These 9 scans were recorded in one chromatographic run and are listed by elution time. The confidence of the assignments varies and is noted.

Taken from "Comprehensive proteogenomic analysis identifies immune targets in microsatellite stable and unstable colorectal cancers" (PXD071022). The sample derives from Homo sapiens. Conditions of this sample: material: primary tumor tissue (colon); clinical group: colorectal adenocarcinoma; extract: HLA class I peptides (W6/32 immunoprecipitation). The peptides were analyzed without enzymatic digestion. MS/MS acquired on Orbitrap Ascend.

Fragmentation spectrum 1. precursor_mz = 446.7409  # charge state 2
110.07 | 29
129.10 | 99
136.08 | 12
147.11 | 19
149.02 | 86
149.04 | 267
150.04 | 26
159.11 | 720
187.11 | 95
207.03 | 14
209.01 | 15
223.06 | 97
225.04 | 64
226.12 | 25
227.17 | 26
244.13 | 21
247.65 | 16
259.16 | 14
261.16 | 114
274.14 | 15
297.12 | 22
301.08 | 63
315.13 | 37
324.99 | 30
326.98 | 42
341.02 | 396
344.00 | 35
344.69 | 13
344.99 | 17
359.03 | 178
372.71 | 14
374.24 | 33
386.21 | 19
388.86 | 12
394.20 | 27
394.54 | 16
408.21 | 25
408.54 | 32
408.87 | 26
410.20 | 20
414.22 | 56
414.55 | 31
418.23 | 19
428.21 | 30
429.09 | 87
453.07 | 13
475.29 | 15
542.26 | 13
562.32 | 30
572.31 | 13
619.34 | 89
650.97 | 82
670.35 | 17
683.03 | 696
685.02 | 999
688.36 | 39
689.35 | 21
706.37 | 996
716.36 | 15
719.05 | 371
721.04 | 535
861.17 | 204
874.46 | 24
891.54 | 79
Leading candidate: unknown

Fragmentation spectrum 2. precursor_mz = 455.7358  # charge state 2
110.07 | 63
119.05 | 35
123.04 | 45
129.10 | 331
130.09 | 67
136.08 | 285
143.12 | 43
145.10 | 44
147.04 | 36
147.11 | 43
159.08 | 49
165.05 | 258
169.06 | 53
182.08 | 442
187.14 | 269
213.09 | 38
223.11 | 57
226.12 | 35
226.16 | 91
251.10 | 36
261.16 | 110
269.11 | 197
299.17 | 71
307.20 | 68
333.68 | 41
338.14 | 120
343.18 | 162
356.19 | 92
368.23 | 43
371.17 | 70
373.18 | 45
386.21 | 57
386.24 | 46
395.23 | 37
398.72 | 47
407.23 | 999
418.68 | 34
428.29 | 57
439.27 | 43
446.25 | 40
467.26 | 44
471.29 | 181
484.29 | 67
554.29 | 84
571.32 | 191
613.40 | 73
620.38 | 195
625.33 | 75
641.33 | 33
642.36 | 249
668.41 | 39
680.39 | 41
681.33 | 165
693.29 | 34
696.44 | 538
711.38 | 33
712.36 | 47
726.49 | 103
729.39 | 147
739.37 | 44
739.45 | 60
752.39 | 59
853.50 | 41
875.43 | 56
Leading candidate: SAKVANASY (fairly high, 90%)
Explained intensity: 29%
Bonds covered: 5 of 8
What each peak is:
ion	m/z
imm. Y	136.08
b2	159.08
y1	182.08
y2-H2O	251.10
y2	269.11
b8-H2O^2+	356.19
b4-H2O	368.23
b4	386.24
b5-H2O	439.27
b6-NH3	554.29
b6	571.32
b7-NH3	625.33
b7	642.36
b8-H2O	711.38
b8-NH3	712.36
b8	729.39
y7	752.39

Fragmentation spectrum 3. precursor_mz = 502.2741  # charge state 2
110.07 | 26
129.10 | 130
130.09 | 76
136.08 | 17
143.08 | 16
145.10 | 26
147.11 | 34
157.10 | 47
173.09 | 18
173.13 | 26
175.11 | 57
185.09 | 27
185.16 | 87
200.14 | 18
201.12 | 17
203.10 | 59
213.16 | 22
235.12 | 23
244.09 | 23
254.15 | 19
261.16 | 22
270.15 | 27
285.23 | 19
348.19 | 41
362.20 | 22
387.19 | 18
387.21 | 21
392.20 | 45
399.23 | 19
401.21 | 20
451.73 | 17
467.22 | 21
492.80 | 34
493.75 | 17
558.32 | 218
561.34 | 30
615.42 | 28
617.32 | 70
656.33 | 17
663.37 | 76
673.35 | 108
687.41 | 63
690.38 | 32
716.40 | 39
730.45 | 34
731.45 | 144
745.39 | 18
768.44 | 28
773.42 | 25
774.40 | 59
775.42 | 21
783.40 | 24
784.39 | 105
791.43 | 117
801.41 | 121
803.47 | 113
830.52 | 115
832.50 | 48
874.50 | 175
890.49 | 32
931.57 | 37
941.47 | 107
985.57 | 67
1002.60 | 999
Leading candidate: unidentified
A peptide near this m/z would explain some peaks: TTQDPLSNK (2+, m/z 502.26): y1 147.11, b2 203.10, y2 261.16, y3 348.19, y5 558.32, b6 656.33, y6 673.35, y7 801.41

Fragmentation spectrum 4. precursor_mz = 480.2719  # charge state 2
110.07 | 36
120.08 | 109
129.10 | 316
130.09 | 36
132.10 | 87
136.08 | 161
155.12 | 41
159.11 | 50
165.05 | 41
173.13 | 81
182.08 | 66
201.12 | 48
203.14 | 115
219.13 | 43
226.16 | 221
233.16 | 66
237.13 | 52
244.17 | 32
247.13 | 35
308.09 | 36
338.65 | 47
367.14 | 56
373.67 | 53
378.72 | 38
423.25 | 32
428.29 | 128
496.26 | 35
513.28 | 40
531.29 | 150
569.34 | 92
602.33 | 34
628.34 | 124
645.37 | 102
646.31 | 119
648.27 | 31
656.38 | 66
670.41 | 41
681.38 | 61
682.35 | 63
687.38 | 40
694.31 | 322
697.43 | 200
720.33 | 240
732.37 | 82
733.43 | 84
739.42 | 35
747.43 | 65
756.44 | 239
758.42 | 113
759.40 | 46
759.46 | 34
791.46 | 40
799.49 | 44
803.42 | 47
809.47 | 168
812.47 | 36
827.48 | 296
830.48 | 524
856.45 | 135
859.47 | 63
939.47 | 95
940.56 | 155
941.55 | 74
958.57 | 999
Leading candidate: not identified

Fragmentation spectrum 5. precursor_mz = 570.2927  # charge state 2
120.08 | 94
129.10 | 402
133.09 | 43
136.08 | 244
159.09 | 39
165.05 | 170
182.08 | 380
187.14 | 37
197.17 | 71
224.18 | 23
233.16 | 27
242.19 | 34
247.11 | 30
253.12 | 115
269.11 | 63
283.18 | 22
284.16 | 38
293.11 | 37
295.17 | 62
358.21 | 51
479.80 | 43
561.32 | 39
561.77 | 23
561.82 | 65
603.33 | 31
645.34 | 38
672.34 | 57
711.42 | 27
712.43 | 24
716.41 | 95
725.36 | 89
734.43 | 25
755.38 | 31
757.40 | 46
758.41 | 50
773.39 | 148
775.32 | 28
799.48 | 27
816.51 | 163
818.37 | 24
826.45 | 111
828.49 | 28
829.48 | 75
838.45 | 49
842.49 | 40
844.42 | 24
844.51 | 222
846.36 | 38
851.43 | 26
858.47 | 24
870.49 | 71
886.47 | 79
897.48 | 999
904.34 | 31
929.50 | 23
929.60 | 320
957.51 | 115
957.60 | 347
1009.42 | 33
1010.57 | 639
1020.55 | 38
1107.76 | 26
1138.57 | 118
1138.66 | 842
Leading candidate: not identified

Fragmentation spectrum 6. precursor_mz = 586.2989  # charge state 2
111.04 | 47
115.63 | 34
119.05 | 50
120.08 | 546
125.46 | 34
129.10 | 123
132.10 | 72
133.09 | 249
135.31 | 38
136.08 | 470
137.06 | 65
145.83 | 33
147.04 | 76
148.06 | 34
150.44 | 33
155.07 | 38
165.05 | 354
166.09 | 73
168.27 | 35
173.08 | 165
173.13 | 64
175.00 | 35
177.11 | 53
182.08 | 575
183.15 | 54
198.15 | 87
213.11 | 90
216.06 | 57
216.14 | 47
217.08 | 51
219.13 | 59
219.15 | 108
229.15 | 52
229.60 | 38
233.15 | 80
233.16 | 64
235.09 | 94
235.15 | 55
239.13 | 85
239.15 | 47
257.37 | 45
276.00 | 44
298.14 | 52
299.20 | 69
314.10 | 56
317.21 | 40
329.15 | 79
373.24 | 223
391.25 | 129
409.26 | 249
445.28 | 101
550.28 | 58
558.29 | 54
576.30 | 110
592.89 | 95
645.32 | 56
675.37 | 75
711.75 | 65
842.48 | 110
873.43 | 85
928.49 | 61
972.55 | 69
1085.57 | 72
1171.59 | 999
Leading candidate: no peptide assigned

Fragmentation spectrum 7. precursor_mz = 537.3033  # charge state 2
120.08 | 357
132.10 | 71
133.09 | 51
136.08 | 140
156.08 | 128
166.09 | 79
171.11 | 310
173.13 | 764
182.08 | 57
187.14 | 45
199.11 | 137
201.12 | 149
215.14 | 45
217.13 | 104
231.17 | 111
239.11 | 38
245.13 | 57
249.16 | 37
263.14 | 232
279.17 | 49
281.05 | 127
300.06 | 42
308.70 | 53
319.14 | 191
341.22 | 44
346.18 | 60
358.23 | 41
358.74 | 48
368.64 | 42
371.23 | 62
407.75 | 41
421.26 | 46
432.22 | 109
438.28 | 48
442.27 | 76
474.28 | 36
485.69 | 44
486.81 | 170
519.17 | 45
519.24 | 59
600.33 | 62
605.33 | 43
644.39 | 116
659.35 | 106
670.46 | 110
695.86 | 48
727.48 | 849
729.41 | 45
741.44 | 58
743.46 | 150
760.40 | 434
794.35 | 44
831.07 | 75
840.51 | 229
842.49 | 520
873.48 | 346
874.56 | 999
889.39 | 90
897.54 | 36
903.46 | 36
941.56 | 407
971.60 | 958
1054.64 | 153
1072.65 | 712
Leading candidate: SIITNLLYH (fairly high, 95%)
Explained intensity: 23%
Bonds covered: 6 of 8
What each peak is:
ion	m/z
imm. Y	136.08
y1	156.08
a2	173.13
b2	201.12
y2	319.14
int(NLL)	341.22
y3	432.22
int(IITN)	442.27
y5	659.35
y6	760.40
y7	873.48
Likely co-fragmented peptide: TPFGGRLLVL (2+, m/z 536.83): y1 132.10, b2 199.11, y2 231.17, b3 346.18, y6 670.46, y7 727.48, b7 729.41, b8 842.49, b9 941.56, y9 971.60

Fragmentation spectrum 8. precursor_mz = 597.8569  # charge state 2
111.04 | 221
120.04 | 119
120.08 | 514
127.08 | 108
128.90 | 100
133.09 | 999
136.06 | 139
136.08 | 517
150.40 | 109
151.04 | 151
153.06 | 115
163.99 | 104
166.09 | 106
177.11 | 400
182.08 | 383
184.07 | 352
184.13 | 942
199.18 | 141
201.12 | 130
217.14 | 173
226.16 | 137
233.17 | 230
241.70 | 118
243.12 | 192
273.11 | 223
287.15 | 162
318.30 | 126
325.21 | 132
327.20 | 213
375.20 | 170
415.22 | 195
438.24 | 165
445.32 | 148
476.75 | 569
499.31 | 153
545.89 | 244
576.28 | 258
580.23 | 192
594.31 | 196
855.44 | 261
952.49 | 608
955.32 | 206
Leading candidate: unassigned

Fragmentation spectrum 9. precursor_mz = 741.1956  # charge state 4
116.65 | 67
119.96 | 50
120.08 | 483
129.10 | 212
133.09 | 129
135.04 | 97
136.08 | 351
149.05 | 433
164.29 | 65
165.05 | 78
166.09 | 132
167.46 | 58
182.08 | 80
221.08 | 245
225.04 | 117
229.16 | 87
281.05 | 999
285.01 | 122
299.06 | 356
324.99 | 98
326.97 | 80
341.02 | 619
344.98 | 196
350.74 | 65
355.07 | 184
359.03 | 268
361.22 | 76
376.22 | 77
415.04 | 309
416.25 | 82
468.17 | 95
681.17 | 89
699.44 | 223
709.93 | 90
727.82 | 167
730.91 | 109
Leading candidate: none found